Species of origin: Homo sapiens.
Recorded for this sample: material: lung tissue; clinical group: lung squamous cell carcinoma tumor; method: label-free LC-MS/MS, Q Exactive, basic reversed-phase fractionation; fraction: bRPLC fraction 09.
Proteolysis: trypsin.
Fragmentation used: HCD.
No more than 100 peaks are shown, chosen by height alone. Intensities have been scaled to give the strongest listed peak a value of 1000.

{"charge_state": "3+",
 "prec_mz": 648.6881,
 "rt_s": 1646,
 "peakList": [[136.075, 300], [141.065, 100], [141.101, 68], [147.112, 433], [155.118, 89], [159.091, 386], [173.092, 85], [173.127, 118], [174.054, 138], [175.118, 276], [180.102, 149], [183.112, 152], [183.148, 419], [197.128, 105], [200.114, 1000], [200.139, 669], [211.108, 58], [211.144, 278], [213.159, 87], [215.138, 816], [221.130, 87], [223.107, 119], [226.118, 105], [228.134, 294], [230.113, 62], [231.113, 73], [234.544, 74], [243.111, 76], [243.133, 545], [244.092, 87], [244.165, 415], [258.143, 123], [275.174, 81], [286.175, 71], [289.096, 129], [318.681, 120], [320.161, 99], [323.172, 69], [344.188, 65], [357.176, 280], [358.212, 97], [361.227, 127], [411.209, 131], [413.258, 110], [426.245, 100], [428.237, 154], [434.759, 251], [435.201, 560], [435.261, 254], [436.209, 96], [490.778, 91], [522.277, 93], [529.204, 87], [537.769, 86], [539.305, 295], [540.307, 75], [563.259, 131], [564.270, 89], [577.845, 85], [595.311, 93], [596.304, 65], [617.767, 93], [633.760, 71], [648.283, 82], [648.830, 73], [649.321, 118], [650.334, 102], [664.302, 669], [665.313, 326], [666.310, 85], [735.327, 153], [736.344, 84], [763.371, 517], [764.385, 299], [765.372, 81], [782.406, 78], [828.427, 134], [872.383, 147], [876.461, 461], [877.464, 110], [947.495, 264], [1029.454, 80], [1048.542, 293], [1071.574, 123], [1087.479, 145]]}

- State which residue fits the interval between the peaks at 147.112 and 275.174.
  Here the gap is 128.062, a match for glutamine (Q) with its residue mass of 128.059.

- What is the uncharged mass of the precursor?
  It is 1943.042 Da, since (m/z − 1.00728) × 3 gives that value.

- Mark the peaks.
  b(1) (200.114); y(5) (664.302); y(3) (435.201); y(6) (763.371); y(7) (876.461); y(1) (147.112); b(4) (539.305); y(9) (1048.542); y(8) (947.495); y(4) (563.259); b(3) (411.209); y(2)-NH3 (258.143); b(5) 2+ (318.681); y(7) 13C (877.464); internal-FTA (320.161); internal-PLF (358.212); y(3) 13C (436.209); b(4)-NH3 (522.277); y(2) (275.174); b(4) 13C (540.307); internal-TAL (286.175)

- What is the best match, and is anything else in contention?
  [+43.0058]-RPNKPLFTALVTQC[+57.0215]QK
Posterior probability: 99%

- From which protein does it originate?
  NAD(P)H-hydrate epimerase (NAXE, Q8NCW5), residues 145 to 160.

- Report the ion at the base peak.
  The peak at m/z 200.114 is b(1): the first residue (R), charge 1+.

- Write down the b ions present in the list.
  b1, b3, b4 and b5.

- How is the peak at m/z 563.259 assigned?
  m/z 563.259 is identified as y(4), representing the last 4 residues (QCQK), charge 1+.